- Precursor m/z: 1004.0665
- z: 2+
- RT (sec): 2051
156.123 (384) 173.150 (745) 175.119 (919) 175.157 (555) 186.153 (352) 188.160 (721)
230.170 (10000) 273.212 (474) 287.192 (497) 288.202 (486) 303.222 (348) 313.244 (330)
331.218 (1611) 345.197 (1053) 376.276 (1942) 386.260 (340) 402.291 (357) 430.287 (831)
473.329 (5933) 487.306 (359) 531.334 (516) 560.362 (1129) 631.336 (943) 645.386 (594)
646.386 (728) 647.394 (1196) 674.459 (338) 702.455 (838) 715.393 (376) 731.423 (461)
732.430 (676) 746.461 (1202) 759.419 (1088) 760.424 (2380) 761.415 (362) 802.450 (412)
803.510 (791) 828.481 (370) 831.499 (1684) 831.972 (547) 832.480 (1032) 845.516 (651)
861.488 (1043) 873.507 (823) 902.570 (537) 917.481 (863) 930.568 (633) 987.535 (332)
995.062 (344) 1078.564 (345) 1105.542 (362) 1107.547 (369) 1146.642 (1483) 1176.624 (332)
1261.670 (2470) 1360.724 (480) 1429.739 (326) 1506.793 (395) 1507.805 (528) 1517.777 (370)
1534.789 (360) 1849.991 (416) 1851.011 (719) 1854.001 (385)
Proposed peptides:
- [TMT6plex]-DK[TMT6plex]EVTDDVSSPK[TMT6plex] (0.99)
Modified residues: a TMT 6/10/11-plex tag on the N-terminus, a TMT 6/10/11-plex tag on K2 and a TMT 6/10/11-plex tag on K12
Calculated mass: 2006.1140 Da
Error: +2.2 ppm
Backbone bonds with an ion: 10 of 11
Protein: Triadin (Trdn, E9Q9K5)
Organism: Mus musculus
Observed mass: 2006.118 Da
Residues whose order the peaks leave open: T5-D6
Matched peaks:
230.17 tag ion
473.33 y2
1261.67 b7
376.28 y1
831.50 b3
1146.64 b6
746.46 y5
647.39 y4
560.36 y3
345.20 b1
861.49 y6
832.48 y11++ isotope
631.34 b7++
702.46 b2
803.51 a3
930.57 b4
831.97 y11++
902.57 a4
1517.78 b10-NH3
1534.79 b10
487.31 int K[TMT6plex]E
995.06 parent-H2O++
674.46 a2
1176.62 y9

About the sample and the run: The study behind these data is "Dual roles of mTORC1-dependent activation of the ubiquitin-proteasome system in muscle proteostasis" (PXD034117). Sample source (organism): Mus musculus. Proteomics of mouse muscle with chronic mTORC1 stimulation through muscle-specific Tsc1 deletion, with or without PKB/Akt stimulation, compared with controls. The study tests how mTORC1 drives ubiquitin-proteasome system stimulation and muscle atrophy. Sample conditions: material: skeletal muscle. The peptides come from proteins digested with trypsin. These spectra were measured on Q Exactive HF.